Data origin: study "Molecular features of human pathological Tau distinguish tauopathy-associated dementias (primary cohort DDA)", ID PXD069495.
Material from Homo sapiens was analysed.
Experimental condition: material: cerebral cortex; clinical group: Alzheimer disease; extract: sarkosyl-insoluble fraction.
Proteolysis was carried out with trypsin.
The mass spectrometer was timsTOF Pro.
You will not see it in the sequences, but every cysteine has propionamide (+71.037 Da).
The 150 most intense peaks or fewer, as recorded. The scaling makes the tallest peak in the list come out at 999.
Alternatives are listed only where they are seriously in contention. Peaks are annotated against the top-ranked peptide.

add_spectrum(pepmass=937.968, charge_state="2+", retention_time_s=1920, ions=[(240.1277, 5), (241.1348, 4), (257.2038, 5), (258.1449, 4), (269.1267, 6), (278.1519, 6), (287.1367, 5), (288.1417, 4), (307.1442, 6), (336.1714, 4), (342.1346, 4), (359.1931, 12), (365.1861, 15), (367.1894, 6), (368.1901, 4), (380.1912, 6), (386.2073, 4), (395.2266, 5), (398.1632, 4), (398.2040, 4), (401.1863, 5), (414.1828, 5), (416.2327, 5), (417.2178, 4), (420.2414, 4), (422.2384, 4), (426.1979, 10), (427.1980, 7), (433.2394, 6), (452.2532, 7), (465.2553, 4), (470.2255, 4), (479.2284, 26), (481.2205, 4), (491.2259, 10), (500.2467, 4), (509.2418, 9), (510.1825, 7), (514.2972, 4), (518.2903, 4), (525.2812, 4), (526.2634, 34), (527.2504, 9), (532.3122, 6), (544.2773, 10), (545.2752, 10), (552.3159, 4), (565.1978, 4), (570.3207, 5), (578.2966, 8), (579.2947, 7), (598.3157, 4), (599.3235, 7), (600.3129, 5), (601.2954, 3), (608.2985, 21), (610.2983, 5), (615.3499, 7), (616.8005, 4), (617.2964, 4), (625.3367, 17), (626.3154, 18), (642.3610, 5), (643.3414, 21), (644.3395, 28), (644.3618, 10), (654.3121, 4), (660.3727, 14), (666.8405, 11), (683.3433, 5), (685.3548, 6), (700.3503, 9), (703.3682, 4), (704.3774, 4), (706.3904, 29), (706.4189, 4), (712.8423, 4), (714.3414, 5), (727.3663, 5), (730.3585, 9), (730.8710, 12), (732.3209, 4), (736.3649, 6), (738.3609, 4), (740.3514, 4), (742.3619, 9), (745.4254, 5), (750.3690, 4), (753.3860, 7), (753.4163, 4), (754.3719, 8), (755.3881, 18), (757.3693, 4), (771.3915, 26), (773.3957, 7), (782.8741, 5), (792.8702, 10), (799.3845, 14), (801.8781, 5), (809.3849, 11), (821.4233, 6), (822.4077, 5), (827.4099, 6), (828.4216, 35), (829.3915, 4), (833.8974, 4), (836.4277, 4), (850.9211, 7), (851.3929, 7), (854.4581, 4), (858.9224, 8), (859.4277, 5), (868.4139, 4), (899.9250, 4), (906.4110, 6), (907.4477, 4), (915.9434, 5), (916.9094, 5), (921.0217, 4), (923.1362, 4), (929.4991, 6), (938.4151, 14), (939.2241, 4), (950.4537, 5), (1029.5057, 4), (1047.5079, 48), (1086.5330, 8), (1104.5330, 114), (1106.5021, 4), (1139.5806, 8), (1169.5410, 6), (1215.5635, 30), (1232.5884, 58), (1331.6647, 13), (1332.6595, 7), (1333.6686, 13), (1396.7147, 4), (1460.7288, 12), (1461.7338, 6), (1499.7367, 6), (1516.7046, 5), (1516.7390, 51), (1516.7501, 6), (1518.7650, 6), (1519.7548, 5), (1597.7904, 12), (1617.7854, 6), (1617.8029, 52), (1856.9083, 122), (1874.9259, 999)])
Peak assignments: 258.14 [b3+], 269.13 [internal TGQ-H2O], 278.15 [y2+], 287.14 [internal TGQ], 359.19 [b4+], 365.19 [y3+], 398.20 [b5-H2O+], 470.23 [internal PEDK], 479.23 [y4+], 526.26 [b6-H2O+], 527.25 [b6-NH3+], 544.28 [b6+], 578.30 [y5+], 615.35 [a7+], 616.80 [y11++], 617.30 [y11++ isotope], 625.34 [b7-H2O+], 626.32 [b7-NH3+], 643.34 [b7+], 706.39 [y6+], 730.36 [y13++], 750.37 [y14-NH3++], 753.39 [b8-H2O+], 754.37 [b8-NH3+], 771.39 [b8+], 799.38 [b16++], 809.38 [y15++], 821.42 [y7+], 828.42 [b9+], 858.92 [y16++], 859.43 [y16++ isotope], 907.45 [b10-H2O+], 950.45 [y8+], 1029.51 [y9-H2O+], 1047.51 [y9+], 1086.53 [y10-H2O+], 1104.53 [y10+], 1169.54 [b12+], 1215.56 [y11-NH3+], 1232.59 [y11+], 1331.66 [y12+], 1332.66 [y12+ isotope], 1396.71 [b14+], 1499.74 [y14-NH3+], 1516.74 [y14+], 1597.79 [b16+], 1617.80 [y15+], 1874.93 [precursor+]
Suggested sequence: GTVTGQVQGPEDKVNSMK - very high
Mods: none | Formula: C77H131N23O29S | Share of listed intensity explained: 70% | Bond coverage: 15 of 17 | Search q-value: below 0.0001 | Source protein: Acylphosphatase-2 (ACYP2, P14621) | Organism: Homo sapiens | Residues whose order the peaks leave open: G1-T2, M17-K18